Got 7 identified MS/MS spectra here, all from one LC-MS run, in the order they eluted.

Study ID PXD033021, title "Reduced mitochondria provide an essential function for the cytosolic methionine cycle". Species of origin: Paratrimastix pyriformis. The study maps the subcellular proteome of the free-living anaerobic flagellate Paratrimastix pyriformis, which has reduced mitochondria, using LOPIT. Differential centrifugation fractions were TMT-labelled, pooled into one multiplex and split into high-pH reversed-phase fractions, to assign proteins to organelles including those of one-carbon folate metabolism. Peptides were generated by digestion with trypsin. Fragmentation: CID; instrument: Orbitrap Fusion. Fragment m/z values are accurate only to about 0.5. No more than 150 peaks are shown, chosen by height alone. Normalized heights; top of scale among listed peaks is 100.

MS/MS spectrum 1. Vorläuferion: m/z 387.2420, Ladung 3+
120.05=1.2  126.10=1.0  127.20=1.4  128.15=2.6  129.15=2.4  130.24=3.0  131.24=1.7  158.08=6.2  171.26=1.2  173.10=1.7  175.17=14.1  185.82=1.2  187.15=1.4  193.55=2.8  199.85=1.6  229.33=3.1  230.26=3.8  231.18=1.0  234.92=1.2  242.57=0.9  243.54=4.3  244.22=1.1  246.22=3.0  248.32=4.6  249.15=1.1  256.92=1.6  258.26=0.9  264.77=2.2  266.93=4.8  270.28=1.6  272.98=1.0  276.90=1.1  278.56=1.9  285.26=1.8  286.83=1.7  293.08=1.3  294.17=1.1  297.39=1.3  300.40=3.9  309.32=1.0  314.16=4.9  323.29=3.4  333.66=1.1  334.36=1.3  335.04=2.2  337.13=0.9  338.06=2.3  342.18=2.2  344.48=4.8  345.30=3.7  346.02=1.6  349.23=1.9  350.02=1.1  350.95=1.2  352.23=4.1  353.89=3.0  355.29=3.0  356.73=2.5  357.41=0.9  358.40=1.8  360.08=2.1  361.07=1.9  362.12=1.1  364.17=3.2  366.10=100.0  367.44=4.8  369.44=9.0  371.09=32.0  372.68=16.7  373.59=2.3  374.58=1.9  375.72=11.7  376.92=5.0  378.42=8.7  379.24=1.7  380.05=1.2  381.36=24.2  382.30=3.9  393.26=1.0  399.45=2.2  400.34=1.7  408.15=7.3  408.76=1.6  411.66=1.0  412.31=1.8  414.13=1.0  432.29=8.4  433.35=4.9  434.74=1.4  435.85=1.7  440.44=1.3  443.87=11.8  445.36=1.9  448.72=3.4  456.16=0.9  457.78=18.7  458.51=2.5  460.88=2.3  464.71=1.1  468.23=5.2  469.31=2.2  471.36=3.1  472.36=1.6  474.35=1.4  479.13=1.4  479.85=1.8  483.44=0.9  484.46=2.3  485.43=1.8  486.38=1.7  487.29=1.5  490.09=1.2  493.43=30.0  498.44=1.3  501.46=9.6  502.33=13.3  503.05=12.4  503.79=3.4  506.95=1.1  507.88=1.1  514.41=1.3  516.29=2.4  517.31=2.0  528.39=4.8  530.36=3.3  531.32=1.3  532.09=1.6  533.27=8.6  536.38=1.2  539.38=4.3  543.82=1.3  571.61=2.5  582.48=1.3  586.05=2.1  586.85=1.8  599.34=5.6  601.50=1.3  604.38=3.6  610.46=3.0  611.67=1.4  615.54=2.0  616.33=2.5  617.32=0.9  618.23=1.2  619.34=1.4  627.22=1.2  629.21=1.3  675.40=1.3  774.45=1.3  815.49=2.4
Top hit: [TMT6plex]-RVAATSVAR
Confidence: 99%
Peak labels:
493.43	b8^2
381.36	precursor-18^3
457.78	b7^2
175.17	y1
533.27	y5
432.29	y4
528.39	a3
604.38	y6
246.22	y2
815.49	b6

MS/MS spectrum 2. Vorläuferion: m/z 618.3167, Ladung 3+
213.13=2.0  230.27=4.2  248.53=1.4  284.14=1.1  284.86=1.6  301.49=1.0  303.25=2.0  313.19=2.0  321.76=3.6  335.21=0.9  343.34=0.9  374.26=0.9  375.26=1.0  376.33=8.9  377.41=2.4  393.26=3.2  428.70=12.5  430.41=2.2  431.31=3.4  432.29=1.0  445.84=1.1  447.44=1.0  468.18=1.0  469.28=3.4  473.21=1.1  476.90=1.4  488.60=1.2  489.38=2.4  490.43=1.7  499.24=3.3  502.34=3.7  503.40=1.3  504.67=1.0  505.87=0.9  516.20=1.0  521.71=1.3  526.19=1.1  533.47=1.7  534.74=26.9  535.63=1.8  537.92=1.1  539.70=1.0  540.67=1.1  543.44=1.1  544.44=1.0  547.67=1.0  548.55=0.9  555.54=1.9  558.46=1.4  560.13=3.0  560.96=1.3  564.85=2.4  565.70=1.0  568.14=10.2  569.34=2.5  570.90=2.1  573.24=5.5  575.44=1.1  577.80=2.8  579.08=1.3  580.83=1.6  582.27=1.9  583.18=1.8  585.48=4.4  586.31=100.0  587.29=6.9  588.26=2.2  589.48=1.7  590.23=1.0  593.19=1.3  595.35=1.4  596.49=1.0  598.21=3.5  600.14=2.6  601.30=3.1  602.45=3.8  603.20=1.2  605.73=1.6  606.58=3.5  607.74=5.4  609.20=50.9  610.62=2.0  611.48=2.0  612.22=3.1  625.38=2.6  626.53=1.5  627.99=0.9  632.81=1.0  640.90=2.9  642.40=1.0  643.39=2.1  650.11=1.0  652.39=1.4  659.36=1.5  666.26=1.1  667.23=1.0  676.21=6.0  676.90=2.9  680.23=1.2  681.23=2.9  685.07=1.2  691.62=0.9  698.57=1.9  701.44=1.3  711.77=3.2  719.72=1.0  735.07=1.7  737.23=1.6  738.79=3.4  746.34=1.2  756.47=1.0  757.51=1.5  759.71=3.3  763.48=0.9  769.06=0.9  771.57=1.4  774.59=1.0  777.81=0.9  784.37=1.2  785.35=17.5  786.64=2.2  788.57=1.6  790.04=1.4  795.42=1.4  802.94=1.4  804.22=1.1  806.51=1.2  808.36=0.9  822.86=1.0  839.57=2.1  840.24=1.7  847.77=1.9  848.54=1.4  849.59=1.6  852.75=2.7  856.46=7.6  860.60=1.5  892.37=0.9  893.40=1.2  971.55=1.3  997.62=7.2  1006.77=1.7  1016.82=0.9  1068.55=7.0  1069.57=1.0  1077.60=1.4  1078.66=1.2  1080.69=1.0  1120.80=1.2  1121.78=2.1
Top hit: [TMT6plex]-APAVGC[Carbamidomethyl]PDPWAAQQR
Confidence: 99%
Peak labels:
534.74	y9^2
785.35	b6
428.70	y7^2
568.14	b4
856.46	y7
997.62	b8
1068.55	y9
573.24	y5
502.34	y4
469.28	b3
431.31	y3
499.24	b8^2
640.90	b10^2
625.38	b5
643.39	y11^2
503.40	y4 iso1
1069.57	y9 iso1
432.29	y3 iso1

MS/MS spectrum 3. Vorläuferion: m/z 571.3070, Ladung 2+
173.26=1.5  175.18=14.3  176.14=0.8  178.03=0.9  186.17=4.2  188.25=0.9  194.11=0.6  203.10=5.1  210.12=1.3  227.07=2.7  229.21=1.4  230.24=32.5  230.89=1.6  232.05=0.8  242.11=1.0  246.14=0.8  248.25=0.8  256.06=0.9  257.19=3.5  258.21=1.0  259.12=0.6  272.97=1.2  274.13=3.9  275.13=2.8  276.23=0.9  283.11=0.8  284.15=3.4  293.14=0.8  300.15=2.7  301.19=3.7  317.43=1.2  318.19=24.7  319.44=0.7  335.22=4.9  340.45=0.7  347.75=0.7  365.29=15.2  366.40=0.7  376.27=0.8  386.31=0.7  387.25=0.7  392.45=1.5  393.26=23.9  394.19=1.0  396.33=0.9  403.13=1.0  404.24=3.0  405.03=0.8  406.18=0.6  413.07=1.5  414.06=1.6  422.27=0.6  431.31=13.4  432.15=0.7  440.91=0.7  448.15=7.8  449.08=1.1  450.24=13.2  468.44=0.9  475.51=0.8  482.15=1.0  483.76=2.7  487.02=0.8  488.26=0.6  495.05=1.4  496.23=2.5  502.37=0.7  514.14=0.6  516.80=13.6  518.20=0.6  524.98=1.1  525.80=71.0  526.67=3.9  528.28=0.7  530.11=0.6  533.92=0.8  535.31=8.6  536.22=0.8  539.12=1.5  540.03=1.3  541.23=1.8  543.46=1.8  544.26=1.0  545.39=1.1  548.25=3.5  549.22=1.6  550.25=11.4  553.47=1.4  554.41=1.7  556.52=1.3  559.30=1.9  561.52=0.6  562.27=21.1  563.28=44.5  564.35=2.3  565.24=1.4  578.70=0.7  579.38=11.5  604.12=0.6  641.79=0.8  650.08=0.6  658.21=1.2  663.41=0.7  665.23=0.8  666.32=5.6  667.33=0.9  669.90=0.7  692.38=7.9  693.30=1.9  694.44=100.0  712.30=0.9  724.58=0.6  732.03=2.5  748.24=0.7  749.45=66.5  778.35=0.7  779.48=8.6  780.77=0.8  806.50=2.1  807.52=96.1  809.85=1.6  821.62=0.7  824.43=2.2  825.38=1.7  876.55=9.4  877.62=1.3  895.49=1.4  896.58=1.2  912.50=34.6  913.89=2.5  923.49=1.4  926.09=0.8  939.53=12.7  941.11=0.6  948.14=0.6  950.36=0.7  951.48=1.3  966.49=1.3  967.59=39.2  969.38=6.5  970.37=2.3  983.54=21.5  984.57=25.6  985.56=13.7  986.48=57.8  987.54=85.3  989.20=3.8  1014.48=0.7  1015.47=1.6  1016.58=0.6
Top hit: [TMT6plex]-YGLMLC[Carbamidomethyl]R
Confidence: 99%
Peak labels:
694.44	b4
807.52	b5
749.45	y6
967.59	b6
318.19	y2-17
393.26	b1
365.29	a1
175.18	y1
431.31	y3-17
450.24	b2
939.53	a6
579.38	y4
535.31	a3
779.48	a5
692.38	y5
448.15	y3
335.22	y2
693.30	y5 iso1
449.08	y3 iso1
394.19	b1 iso1
432.15	y3-17 iso1

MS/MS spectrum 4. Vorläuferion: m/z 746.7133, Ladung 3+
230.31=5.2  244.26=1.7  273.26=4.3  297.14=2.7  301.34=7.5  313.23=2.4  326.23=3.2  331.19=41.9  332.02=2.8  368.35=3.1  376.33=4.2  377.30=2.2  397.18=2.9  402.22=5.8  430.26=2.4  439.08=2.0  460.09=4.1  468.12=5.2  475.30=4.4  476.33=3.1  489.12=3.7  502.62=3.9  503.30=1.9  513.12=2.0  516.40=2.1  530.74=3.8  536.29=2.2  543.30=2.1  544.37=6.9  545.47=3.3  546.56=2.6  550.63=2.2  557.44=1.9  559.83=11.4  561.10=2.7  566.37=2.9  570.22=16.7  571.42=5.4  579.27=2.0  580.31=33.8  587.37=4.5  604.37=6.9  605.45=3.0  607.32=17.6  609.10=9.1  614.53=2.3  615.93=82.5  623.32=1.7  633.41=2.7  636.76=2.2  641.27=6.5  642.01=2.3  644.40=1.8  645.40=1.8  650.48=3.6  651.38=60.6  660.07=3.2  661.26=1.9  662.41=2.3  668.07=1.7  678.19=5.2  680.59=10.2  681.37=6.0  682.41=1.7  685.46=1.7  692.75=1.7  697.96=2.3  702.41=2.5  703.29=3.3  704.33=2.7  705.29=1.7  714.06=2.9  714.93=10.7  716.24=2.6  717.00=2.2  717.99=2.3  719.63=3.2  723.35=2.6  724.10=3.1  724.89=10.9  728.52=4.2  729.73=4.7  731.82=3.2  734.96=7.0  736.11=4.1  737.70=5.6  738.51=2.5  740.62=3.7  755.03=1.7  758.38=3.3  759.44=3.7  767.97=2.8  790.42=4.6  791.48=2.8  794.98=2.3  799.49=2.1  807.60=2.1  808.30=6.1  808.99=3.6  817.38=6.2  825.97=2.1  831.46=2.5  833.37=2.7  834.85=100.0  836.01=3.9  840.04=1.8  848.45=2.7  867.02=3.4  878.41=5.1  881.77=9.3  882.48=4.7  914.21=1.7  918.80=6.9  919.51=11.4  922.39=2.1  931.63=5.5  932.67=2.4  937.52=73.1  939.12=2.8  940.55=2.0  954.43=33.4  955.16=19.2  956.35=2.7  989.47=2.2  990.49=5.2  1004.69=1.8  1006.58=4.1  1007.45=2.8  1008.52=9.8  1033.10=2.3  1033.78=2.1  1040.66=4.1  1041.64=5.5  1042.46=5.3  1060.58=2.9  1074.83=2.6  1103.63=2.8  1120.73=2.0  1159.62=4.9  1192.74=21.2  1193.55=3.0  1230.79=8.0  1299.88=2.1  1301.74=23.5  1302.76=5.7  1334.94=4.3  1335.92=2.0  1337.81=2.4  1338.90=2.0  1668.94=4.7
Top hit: [TMT6plex]-SYEPQPEVAAPAQAPAAPSQ
Confidence: 99%
Peak labels:
834.85	b14^2
615.93	b9^2
937.52	y10
651.38	b10^2
331.19	y3
580.31	b8^2
954.43	b17^2
1301.74	b10
570.22	y6
1008.52	y11
609.10	b3
1230.79	b9
641.27	y7
402.22	y4
1302.76	b10 iso1
931.63	b6
571.42	y6 iso1
1159.62	b8
1668.94	b14
1060.58	b7
932.67	b6 iso1

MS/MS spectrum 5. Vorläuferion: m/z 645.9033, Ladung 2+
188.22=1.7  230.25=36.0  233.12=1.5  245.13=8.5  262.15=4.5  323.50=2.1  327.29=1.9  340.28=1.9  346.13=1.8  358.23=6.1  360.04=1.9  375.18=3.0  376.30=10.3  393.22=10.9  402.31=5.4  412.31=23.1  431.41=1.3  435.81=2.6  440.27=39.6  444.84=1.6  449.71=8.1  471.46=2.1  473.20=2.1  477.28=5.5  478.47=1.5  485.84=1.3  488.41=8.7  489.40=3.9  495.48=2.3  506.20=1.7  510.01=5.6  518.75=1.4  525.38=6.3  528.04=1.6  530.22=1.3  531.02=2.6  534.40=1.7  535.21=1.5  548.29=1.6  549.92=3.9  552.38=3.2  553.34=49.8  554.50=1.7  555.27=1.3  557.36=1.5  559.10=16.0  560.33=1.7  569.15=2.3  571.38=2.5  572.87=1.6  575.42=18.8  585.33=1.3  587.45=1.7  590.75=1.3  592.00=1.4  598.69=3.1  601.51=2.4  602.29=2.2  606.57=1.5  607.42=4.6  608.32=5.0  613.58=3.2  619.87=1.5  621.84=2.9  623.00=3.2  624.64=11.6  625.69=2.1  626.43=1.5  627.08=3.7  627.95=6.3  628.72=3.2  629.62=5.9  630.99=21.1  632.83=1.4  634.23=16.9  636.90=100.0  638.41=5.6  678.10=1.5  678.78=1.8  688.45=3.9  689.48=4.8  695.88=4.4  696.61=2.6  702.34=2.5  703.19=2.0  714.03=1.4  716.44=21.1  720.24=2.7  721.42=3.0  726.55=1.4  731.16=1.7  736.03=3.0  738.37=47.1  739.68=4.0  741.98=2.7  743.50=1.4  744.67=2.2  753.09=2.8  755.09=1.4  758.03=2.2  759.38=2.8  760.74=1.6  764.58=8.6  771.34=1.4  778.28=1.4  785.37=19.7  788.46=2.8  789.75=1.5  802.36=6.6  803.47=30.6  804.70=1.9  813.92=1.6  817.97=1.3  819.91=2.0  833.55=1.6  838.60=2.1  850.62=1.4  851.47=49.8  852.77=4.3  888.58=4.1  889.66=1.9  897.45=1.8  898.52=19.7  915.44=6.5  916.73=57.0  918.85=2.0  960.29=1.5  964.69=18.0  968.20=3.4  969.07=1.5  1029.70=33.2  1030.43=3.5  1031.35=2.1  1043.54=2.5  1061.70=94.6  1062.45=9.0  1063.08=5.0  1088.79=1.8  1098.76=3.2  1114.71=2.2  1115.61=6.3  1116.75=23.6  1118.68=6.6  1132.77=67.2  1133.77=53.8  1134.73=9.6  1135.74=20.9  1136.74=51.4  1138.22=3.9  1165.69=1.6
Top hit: [TMT6plex]-PIIYSLISR
Confidence: 99%
Peak labels:
636.90	precursor-18^2
553.34	b3
851.47	y7
738.37	y6
440.27	b2
1029.70	b7
803.47	b5
1116.75	b8
412.31	a2
716.44	b4
785.37	b5-18
898.52	b6-18
575.42	y5
964.69	y8
488.41	y4
245.13	y2-17 or y4^2
525.38	a3
358.23	y3-17
262.15	y2
888.58	a6
688.45	a4
1098.76	b8-18
721.42	y6-17
375.18	y3
554.50	b3 iso1

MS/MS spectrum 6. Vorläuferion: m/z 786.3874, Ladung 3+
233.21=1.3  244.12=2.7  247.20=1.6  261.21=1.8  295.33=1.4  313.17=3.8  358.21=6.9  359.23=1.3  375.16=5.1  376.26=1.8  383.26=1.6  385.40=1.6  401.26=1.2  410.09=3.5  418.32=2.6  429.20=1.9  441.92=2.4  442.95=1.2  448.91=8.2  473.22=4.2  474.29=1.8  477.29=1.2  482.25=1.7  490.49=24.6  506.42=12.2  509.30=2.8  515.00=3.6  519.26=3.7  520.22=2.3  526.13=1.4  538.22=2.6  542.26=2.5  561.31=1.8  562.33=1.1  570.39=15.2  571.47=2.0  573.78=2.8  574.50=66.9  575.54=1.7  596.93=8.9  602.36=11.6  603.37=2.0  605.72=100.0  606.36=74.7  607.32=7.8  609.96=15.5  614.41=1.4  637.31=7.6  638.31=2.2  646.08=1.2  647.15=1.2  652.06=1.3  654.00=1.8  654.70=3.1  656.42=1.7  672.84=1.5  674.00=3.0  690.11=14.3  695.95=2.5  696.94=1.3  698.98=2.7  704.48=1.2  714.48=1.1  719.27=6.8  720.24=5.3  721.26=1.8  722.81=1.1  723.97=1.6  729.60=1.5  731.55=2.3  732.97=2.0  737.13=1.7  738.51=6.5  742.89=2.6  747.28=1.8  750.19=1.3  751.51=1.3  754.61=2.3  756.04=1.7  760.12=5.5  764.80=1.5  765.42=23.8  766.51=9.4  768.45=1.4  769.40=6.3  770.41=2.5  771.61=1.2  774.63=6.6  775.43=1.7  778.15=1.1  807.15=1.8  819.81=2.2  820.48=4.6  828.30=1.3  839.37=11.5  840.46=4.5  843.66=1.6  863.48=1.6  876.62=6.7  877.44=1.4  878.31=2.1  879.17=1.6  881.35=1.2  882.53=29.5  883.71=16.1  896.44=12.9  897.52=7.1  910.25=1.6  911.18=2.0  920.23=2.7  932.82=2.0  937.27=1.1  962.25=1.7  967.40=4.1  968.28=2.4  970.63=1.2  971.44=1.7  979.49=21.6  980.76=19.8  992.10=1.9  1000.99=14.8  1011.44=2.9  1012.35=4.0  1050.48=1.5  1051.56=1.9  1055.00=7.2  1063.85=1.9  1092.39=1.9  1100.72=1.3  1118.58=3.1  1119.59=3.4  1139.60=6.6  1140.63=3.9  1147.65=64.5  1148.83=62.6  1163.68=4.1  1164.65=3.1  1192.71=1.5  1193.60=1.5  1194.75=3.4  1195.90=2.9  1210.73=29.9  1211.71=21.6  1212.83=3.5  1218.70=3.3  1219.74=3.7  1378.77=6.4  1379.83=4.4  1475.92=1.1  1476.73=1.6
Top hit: [TMT6plex]-TAAEYMDQAPAPYLSTWGR
Confidence: 99%
Peak labels:
605.72	b9^2
606.36	y5
574.50	y10^2
1147.65	y10
1210.73	b9
882.53	y7
490.49	y8^2
765.42	b5
1211.71	b9 iso1
979.49	y8
883.71	y7 iso1
609.96	y11^2
570.39	b8^2
690.11	b11^2
896.44	b6
506.42	b7^2
602.36	b4
766.51	b5 iso1
596.93	b9-18^2
448.91	b6^2
607.32	y5 iso1
897.52	b6 iso1
876.62	b14^2
1139.60	b8
738.51	b12^2
1378.77	b11
1379.83	b11 iso1
1140.63	b8 iso1
519.26	y4
1218.70	y11
674.00	y12^2
1011.44	b7
418.32	y3
731.55	y13^2
603.37	b4 iso1

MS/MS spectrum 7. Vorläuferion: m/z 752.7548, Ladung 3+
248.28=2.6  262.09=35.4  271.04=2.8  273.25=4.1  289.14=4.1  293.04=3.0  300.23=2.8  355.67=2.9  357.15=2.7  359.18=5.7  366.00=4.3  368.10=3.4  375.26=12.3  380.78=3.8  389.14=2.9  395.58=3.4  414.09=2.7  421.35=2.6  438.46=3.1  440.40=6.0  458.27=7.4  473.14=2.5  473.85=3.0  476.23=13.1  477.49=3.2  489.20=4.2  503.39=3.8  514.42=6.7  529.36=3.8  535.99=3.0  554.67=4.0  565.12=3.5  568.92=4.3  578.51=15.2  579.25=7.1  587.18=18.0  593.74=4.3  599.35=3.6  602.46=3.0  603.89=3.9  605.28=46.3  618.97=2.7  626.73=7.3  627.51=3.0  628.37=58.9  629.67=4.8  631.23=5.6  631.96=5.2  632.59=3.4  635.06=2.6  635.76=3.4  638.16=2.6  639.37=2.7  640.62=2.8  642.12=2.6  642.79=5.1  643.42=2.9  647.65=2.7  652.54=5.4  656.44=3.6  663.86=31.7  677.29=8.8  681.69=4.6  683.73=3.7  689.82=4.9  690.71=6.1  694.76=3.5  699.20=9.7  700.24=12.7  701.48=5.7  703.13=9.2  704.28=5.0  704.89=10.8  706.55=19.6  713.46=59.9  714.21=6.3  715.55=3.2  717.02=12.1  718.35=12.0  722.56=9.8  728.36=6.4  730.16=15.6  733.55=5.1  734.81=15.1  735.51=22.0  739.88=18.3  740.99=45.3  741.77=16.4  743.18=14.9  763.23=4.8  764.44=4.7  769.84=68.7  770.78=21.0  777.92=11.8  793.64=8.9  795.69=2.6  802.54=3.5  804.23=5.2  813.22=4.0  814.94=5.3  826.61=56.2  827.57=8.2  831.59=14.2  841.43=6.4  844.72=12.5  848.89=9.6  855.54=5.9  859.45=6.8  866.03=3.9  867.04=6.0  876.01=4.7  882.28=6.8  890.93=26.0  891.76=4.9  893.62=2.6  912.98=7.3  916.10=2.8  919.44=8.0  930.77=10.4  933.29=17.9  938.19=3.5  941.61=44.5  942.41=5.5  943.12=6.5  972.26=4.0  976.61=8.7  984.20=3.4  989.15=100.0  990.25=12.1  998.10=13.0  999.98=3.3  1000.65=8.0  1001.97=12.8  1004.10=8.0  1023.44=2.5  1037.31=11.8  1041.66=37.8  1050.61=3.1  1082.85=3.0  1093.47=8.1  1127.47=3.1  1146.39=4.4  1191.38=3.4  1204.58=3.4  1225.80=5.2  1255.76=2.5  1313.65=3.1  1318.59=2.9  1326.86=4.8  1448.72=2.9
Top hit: [TMT6plex]-LAPQAMDAEVAVLLETLSR
Confidence: 90%
Peak labels:
989.15	b17-18^2
769.84	b13^2
713.46	b12^2
628.37	b10^2
826.61	b14^2
605.28	y5
941.61	b16^2
1041.66	b18^2
262.09	y2
663.86	b11^2
890.93	b15^2
587.18	y5-18
831.59	y7
476.23	y4
998.10	b17^2
375.26	y3
718.35	y6
930.77	y8
841.43	b6
639.37	b4
1255.76	b10